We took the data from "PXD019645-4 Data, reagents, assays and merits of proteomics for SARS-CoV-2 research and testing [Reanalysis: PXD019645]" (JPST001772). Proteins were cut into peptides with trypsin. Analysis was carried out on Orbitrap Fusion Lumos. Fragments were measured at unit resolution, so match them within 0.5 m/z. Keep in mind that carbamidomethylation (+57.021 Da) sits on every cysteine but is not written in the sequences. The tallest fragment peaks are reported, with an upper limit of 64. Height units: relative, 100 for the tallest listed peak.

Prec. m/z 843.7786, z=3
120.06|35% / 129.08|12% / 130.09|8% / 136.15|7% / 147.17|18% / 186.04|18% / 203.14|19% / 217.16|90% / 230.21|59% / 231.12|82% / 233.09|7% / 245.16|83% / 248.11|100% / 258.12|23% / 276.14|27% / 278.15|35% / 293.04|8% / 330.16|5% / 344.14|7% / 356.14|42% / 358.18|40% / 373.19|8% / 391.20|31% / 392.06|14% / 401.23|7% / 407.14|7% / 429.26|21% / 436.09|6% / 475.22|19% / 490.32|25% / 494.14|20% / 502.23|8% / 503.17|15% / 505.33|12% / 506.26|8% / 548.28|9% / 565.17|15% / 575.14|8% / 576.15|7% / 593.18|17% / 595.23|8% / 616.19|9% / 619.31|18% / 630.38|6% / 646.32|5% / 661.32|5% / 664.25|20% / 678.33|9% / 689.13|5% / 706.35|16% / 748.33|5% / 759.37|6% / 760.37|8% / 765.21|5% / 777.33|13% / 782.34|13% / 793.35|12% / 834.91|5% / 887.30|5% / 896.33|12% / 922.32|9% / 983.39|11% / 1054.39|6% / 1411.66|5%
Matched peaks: {"y1+ +K": 147.17, "y2+ +M": 278.15, "y3+ +I": 391.20, "y5+ +EV": 619.31, "y6+ +Y": 782.34, "y7+ +N": 896.33, "y8+ +S": 983.39, "y9+ +A": 1054.39, "y12+ +PFL": 1411.66, "y12++": 706.35, "b2+ +TQ": 230.21, "b6++": 358.18, "y1-H2O+": 129.08, "y3-H2O+": 373.19, "y14-H2O++": 834.91, "y4+ or b4+": 490.32, "imm. F": 120.06, "imm. Y": 136.15}
Peptide: TQFLQPKQFPFLASNYEVIMK (0.99)
Modified residues: none
Matched intensity: 30%
Bonds covered: 11 of 20
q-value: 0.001
Measured neutral mass: 2528.314 Da
Stretches of unproven order: T1-Q2, F3-P6, K7-F9, P10-L12, E17-V18